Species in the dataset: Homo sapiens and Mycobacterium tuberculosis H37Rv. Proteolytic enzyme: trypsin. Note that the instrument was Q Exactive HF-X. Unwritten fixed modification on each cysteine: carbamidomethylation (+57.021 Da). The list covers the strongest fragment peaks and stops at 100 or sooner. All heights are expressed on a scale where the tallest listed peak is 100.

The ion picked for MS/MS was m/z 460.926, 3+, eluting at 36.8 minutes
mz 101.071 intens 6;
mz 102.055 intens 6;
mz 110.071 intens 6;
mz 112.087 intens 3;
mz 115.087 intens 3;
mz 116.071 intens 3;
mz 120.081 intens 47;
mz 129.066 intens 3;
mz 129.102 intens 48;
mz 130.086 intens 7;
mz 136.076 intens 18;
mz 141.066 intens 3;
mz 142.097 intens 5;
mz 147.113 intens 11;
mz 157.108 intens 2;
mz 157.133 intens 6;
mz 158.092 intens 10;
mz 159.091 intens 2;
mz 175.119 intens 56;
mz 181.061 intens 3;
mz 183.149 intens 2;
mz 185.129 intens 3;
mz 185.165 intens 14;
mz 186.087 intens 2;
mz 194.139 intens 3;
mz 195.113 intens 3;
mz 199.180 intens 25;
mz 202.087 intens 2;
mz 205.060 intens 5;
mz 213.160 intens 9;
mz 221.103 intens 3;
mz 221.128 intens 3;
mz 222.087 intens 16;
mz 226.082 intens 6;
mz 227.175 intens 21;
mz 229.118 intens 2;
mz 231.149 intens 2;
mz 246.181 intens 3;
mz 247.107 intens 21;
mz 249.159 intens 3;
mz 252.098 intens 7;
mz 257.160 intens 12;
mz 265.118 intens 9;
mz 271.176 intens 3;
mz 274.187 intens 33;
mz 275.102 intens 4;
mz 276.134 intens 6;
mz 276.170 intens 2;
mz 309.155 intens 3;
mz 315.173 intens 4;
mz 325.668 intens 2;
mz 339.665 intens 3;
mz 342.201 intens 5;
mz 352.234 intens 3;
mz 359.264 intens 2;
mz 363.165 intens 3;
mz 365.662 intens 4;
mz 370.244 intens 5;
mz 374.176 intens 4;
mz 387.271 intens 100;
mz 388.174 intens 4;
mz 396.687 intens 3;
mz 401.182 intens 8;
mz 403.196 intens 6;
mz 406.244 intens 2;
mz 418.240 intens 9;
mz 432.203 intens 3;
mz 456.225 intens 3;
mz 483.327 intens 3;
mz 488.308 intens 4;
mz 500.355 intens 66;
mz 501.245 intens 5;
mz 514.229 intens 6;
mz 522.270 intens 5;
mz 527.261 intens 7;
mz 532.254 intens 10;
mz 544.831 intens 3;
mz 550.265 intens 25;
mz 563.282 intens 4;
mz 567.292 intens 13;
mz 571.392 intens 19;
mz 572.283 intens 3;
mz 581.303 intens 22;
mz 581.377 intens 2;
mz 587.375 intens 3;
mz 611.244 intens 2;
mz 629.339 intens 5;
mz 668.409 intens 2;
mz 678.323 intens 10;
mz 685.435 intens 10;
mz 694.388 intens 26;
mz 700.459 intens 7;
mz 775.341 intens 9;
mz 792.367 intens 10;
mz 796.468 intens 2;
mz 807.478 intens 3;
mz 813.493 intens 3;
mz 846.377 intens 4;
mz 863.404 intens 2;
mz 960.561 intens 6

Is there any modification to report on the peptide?
None to report.

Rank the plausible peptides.
EYKFQNALLVR
Reliability: 99%

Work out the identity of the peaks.
101.071 Imm-Q
102.055 a1
112.087 Imm-R-NH3
120.081 Imm-F
136.076 Imm-Y
157.108 y1-H2O
157.133 internal AL-CO
158.092 y1-NH3
175.119 y1
185.129 internal AL
185.165 internal LV-CO
186.087 internal NA
194.139 y3++
199.180 internal LL-CO
213.160 internal LV
227.175 internal LL
257.160 y2-NH3
265.118 a2
274.187 y2
275.102 b2-H2O
276.134 internal FQ
276.170 internal KF
339.665 b5-H2O++
370.244 y3-NH3
387.271 y3
396.687 b6-H2O++
403.196 b3-H2O
432.203 b7-H2O++
483.327 y4-NH3
500.355 y4
544.831 y9++
550.265 b4-H2O
567.292 internal YKFQ
571.392 y5
668.409 y6-NH3
678.323 b5-H2O
685.435 y6
792.367 b6-H2O
796.468 y7-NH3
813.493 y7
863.404 b7-H2O
960.561 y8

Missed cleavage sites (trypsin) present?
1 missed, following K3.

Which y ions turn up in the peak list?
y1, y2, y3, y4, y5, y6, y7, y8 and y9.

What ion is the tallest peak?
Ion y3 is the peak at m/z 387.271: the last 3 residues (LVR), charge 1+.

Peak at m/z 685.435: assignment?
Assignment for m/z 685.435: y6, i.e. the last 6 residues (NALLVR), charge 1+.